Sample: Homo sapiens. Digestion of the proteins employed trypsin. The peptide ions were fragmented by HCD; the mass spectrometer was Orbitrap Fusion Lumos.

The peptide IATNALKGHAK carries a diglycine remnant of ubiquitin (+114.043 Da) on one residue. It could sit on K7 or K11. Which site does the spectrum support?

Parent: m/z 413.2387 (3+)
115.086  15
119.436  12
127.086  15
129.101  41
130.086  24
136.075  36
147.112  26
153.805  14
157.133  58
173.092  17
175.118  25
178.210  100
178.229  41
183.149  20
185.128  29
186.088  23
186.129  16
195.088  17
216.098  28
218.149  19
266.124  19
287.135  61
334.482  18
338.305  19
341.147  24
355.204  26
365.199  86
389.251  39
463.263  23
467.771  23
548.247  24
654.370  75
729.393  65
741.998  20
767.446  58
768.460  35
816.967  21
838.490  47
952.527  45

K7 is the modified position, so the peptide reads IATNALK[GG]GHAK. Putting the modification on K7 matches y1 at 147.112, y2 at 218.149 and y3 at 355.204; putting it on K11 does not.

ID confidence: 99%
Peak labels:
y1-18	129.101
y1-17	130.086
y1	147.112
a2	157.133
b2	185.128
y2	218.149
int(GHA)	266.124
int(ATN)	287.135
y3	355.204
y5	654.370
y6	767.446
y7	838.490
y8	952.527